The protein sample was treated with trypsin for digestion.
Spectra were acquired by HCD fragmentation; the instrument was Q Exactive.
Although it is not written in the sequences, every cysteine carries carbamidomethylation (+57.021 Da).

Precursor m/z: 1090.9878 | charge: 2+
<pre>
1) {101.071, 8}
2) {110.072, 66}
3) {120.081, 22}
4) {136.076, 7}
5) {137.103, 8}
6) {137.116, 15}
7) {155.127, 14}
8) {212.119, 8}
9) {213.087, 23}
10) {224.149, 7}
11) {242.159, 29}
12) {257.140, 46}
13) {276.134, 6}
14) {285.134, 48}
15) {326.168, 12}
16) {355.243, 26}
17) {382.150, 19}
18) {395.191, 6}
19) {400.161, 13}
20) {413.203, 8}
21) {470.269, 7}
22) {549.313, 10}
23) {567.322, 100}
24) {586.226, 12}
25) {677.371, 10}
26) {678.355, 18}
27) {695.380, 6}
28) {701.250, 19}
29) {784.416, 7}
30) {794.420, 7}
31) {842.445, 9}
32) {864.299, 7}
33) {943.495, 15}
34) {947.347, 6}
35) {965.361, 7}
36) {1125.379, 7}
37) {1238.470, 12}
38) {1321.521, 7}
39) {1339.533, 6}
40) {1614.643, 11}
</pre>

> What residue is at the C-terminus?
That is lysine (K).

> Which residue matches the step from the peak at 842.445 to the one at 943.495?
The step is 101.050; threonine (T) has residue mass 101.048 and matches it.

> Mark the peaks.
[(101.071, "imm(Q)"), (110.072, "imm(H)"), (120.081, "imm(F)"), (136.076, "imm(Y)"), (137.116, "y1-H2O"), (155.127, "y1"), (213.087, "internal PD"), (224.149, "y2-H2O"), (242.159, "y2"), (257.140, "a2"), (276.134, "internal FQ"), (285.134, "b2"), (326.168, "internal PDL"), (355.243, "y3"), (382.150, "b3-H2O"), (400.161, "b3"), (413.203, "internal PDLS"), (470.269, "y4"), (549.313, "y5-H2O"), (567.322, "y5"), (586.226, "b5"), (677.371, "y6-H2O"), (678.355, "y6-NH3"), (695.380, "y6"), (701.250, "b6"), (842.445, "y7"), (943.495, "y8"), (947.347, "b8-H2O"), (965.361, "b8"), (1125.379, "b9"), (1238.470, "b10"), (1321.521, "b11-H2O"), (1339.533, "b11"), (1614.643, "b13")]

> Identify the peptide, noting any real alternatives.
HFDGEDYTCITFQPDLSK(+8) [99%]